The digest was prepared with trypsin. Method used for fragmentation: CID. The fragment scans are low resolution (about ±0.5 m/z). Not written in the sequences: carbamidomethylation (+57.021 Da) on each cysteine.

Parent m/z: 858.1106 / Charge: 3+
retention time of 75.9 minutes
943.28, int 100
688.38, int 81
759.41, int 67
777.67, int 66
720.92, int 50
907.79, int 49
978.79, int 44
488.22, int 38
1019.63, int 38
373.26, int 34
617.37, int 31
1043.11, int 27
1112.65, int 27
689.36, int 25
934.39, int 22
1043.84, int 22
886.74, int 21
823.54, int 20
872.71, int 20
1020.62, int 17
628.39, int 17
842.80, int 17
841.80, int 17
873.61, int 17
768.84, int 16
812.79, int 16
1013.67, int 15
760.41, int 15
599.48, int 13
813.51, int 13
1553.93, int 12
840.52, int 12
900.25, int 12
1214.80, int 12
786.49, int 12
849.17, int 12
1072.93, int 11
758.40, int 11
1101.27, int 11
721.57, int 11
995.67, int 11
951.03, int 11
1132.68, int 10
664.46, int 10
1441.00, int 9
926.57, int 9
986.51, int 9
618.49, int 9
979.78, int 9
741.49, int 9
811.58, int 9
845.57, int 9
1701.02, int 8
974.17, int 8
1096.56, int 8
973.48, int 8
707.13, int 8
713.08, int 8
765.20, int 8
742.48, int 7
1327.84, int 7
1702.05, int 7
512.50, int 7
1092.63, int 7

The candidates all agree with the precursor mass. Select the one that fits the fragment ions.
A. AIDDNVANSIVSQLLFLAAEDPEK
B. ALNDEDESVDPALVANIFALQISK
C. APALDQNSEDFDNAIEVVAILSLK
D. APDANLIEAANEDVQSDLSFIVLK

Final answer: A, AIDDNVANSIVSQLLFLAAEDPEK.

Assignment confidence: 0.99
Peak assignments:
y3: 373.26
y4: 488.22
y5: 617.37
y5 13C: 618.49
b6: 628.39
b13^2: 664.46
y6: 688.38
y6 13C: 689.36
b14^2: 720.92
y7-H2O: 741.49
y7: 759.41
y7 13C: 760.41
b15^2: 777.67
b8: 813.51
b17^2: 907.79
b18^2: 943.28
y18^2: 973.48
b19^2: 978.79
b10 or y19-H2O^2: 1013.67
y9: 1019.63
y9 13C: 1020.62
b20^2: 1043.11
b11: 1112.65
y10: 1132.68
b13: 1327.84
b15: 1553.93
b16: 1701.02
b16 13C: 1702.05